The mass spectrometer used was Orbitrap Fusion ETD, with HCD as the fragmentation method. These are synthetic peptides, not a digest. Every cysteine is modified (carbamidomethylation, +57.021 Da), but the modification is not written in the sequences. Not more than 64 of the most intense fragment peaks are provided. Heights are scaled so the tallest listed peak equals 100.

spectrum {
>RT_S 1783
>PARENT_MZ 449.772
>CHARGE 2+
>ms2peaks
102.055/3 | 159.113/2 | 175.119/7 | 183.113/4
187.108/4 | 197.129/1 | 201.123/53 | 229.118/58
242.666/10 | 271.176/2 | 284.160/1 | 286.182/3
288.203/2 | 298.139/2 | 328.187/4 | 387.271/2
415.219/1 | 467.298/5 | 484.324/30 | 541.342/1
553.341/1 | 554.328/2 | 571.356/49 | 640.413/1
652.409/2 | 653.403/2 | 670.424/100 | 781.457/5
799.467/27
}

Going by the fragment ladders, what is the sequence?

The neutral mass is 897.529 Da for the 2+ precursor at m/z 449.772.

Stepping through the y ions from the C-terminus, beginning from water plus a proton (19.018):
y1 175.119: +156.101 = R
y2 288.203: +113.084 = L/I
y3 387.271: +99.068 = V
y4 484.324: +97.053 = P
y5 571.356: +87.032 = S
y6 670.424: +99.068 = V
y7 799.467: +129.043 = E
From the end of the y ladder to the whole peptide (MH+): 99.07 = V

Take a proton (1.007) as the start and read the b series from the N-terminus:
b2 229.118: +228.111 = a mass that would fit D + L/I, or E + V, or M + P
b3 328.187: +99.069 = V
b4 415.219: +87.032 = S

Matched peptide: VEVSPVLR. Calculated mass: 897.528 Da. Telling L from I takes more than these masses.

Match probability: 99%
Annotated peaks: y1 (175.119); y2 (288.203); y3 (387.271); y4 (484.324); y4(2+) (242.666); y5 (571.356); y5(2+) (286.182); y6 (670.424); y7 (799.467); b2 (229.118); b3 (328.187); b4 (415.219); y2-NH3 (271.176); y4-NH3 (467.298); y5-H2O (553.341); y5-NH3 (554.328); y6-H2O (652.409); y6-NH3 (653.403); y7-H2O (781.457); a2 (201.123); int(VS-CO) (159.113); int(VS) (187.108); int(PV) (197.129); int(VSP) (284.160); immonium E (102.055)